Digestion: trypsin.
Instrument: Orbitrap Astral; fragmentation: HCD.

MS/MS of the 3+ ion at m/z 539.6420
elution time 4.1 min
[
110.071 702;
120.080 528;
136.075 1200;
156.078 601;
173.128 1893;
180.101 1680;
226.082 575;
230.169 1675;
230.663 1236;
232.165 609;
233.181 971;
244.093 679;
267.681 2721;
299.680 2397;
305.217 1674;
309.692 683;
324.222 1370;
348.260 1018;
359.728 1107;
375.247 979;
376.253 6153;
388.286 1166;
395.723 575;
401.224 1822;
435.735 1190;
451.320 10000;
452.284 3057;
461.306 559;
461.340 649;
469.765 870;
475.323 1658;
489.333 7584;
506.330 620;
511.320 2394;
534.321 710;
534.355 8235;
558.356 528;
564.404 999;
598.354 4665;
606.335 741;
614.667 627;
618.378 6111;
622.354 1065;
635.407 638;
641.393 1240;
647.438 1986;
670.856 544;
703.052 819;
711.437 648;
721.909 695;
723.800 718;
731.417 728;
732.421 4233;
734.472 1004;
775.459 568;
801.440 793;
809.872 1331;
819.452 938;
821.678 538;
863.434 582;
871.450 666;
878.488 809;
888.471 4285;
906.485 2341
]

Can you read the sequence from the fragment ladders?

The 3+ precursor at m/z 539.6420 corresponds to a neutral mass of 1615.904 Da.

Beginning at water plus a proton (19.018), read the y ions from the C-terminus:
y1 451.320: +432.302 = K(+304.21)
y2 598.354: +147.034 = M(+15.99)
y3 711.437: +113.083 = L/I
From the last y ion up to MH+: 905.47 = a gap, not read here

b series, N-terminal end first, starting from the mass of a proton (1.007):
b1 376.253: +375.246 = A with the terminal +304.21
b2 489.333: +113.080 = L/I
b3 618.378: +129.045 = E
b4 732.421: +114.043 = N
b5 819.452: +87.031 = S
b6 906.485: +87.033 = S
Last b ion to whole peptide (MH+, less water): 692.42 = a gap, not read here

[+304.2071]-ALENSSLM[+15.9949]K[+304.2071], calculated mass 1615.910 Da, is the peptide that was matched. The steps do not tell L from I, so the letters chosen there are not shown by the ladders.

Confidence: very strong
Explained peaks: 226.082 (EN-H2O internal), 244.093 (EN internal), 267.681 (y2-CH4SO++), 299.680 (y2++), 348.260 (a1), 376.253 (b1), 451.320 (y1), 461.340 (a2), 489.333 (b2), 534.355 (y2-CH4SO), 598.354 (y2), 618.378 (b3), 647.438 (y3-CH4SO), 711.437 (y3), 732.421 (b4), 734.472 (y4-CH4SO), 801.440 (b5-H2O), 819.452 (b5), 878.488 (a6), 888.471 (b6-H2O), 906.485 (b6)